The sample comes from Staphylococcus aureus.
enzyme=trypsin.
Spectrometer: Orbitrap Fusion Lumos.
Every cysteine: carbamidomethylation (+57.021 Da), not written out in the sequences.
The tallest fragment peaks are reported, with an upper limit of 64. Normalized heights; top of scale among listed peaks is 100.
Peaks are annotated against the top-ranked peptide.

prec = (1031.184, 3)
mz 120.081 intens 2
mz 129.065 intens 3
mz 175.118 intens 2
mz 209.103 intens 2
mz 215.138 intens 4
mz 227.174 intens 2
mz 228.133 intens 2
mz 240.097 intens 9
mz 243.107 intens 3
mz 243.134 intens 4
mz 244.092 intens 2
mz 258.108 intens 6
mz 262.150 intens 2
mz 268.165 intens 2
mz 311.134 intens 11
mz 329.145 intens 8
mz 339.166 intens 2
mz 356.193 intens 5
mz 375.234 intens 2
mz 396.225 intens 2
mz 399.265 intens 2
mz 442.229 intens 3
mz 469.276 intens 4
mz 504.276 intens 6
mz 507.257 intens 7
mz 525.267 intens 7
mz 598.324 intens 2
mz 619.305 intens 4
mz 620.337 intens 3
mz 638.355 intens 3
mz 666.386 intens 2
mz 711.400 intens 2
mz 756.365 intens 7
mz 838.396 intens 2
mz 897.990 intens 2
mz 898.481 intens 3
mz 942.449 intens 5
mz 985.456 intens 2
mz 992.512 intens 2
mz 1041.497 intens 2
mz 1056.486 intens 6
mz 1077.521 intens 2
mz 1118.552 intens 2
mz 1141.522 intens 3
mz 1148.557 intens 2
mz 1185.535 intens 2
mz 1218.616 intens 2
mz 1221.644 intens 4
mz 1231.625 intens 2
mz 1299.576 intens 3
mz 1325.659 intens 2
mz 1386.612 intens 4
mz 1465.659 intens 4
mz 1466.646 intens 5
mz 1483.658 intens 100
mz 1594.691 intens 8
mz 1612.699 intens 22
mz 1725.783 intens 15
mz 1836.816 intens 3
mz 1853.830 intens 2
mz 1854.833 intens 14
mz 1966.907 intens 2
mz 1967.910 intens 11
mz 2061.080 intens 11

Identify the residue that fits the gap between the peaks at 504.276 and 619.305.
Here the gap is 115.029, a match for aspartate (D) with its residue mass of 115.027.

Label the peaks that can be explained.
175.12 y1 +R | 262.15 y2 +S | 375.23 y3 +L | 504.28 y4 +E | 619.31 y5 +D | 756.37 y6 +H | 942.45 y7 +W | 1056.49 y8 +N | 1185.54 y9 +E | 1299.58 y10 +N | 1386.61 y11 +S | 1483.66 y12 +P | 1612.70 y13 +E | 1725.78 y14 +L | 1854.83 y15 +E | 1967.91 y16 +L | 1218.62 y20^2 | 1325.66 y22^2 +TI | 258.11 b2 +EQ | 329.15 b3 +A | 442.23 b4 +I | 1465.66 y12-18 | 1466.65 y12-17 | 1594.69 y13-18 | 1836.82 y15-18 | 240.10 b2-18 | 311.13 b3-18 | 525.27 b5-18 | 638.36 b6-18 | 215.14 int. IT | 227.17 int. IL | 228.13 int. LN | 243.11 int. NQ | 243.13 int. LE | 244.09 int. NE | 356.19 int. LNQ | 469.28 int. ILNQ

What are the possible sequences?
EQAITILNQLLELEPSNENWHDELSR [confident, 99%]

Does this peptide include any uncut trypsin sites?
No, none.

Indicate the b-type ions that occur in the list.
b2, b3 and b4.

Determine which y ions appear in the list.
y1, y2, y3, y4, y5, y6, y7, y8, y9, y10, y11, y12, y13, y14, y15, y16, y20 and y22.

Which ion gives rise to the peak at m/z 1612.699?
At m/z 1612.699: y13, corresponding to the last 13 residues (EPSNENWHDELSR), charge 1+.